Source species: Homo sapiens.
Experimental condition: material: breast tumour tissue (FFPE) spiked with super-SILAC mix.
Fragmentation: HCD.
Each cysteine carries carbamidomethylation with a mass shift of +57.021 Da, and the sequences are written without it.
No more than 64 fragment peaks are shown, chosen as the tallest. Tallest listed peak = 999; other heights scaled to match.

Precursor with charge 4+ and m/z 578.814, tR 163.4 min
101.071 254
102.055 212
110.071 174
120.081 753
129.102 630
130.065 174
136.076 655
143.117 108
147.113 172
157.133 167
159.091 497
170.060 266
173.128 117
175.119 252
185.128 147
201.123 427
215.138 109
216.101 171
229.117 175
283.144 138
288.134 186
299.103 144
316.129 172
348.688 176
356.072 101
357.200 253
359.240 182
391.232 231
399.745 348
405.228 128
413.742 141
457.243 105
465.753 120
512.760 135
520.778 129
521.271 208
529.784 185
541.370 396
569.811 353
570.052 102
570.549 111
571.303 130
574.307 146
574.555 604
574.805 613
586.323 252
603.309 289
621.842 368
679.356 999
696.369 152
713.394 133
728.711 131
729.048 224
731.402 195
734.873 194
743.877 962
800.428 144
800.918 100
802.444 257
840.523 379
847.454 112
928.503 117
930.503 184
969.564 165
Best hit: KNKLNDLEDALQQAKEDLAR (high)
PTMs: none; Formula: C97H166N30O35; Theoretical neutral mass: 2311.2132 Da; Intensity explained: 55%; Bond coverage: 13 of 19; Protein match: Keratin, type II cytoskeletal 1 (KRT1, P04264); Protein positions: 441-460; Protein's organism: Homo sapiens; Neutral mass: 2311.227 Da; Stretches of unproven order: N2-D6, E16-D17, L18-A19
Fragment ions: 175.119 -> y1+ +R | 359.240 -> y3+ +LA | 603.309 -> y5+ +ED | 731.402 -> y6+ +K | 802.444 -> y7+ +A | 930.503 -> y8+ +Q | 465.753 -> y8++ | 529.784 -> y9++ +Q | 586.323 -> y10++ +L | 621.842 -> y11++ +A | 679.356 -> y12++ +D | 743.877 -> y13++ +E | 728.711 -> y19+++ | 713.394 -> b6+ | 357.200 -> b6++ | 413.742 -> b7++ +L | 457.243 -> y4-NH3+ | 520.778 -> y9-H2O++ | 521.271 -> y9-NH3++ | 734.873 -> y13-H2O++ | 696.369 -> b6-NH3+ | 348.688 -> b6-NH3++ | 405.228 -> b7-NH3++ | 574.307 -> precursor-H2O++++ | 574.555 -> precursor-NH3++++ | 157.133 -> int AL-CO | 185.128 -> int AL | 201.123 -> int DL-CO | 229.117 -> int DL | 101.071 -> Q immonium | 102.055 -> E immonium | 574.805 -> precursor-NH3++++ iso1 | 729.048 -> y19+++ iso1